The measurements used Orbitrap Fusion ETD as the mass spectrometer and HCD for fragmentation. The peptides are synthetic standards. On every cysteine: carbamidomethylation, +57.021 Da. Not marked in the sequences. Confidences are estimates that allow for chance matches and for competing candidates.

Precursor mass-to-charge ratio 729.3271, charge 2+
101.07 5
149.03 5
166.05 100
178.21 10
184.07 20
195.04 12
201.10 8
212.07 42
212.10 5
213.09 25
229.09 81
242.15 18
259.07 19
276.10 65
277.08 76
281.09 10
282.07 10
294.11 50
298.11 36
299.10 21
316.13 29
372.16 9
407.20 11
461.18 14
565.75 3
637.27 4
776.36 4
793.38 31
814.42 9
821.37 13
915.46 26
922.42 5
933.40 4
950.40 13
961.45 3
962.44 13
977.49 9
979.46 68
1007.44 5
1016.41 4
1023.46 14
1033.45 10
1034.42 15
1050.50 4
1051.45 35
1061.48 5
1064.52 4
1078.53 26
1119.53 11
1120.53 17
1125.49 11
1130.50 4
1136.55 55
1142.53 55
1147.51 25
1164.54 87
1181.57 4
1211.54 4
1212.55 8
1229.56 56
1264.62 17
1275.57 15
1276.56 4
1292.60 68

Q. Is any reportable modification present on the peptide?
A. Yes, it bears oxidation on M11.

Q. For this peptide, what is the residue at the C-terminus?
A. The residue is methionine (M).

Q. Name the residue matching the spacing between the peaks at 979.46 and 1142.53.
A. The observed gap, 163.07, agrees with the residue mass of tyrosine (Y), 163.06.

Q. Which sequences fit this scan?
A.
- NNSYWRETLQM[+15.9949]	confident

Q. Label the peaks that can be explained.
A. {"166.05": "y1", "294.11": "y2", "407.20": "y3", "793.38": "y6", "979.46": "y7", "1142.53": "y8", "1229.56": "y9", "229.09": "b2", "316.13": "b3", "821.37": "b6", "950.40": "b7", "1051.45": "b8", "1164.54": "b9", "1292.60": "b10", "276.10": "y2-H2O", "277.08": "y2-NH3", "776.36": "y6-NH3", "915.46": "y7-CH4SO", "961.45": "y7-H2O", "962.44": "y7-NH3", "1078.53": "y8-CH4SO", "1125.49": "y8-NH3", "1211.54": "y9-H2O", "1212.55": "y9-NH3", "212.07": "b2-NH3", "298.11": "b3-H2O", "299.10": "b3-NH3", "461.18": "b4-H2O", "1033.45": "b8-H2O", "1034.42": "b8-NH3", "1147.51": "b9-NH3", "1275.57": "b10-NH3", "201.10": "a2", "1023.46": "a8", "1136.55": "a9", "242.15": "int(LQ)", "101.07": "Q immonium"}

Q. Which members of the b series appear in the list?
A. b2, b3, b6, b7, b8, b9 and b10.

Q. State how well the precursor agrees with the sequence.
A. The computed m/z is 729.3275; the error is therefore -0.6 ppm.

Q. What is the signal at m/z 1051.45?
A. The peak at m/z 1051.45 belongs to b8, i.e. the first 8 residues (NNSYWRET), charge 1+.

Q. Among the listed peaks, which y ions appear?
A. y1, y2, y3, y6, y7, y8 and y9.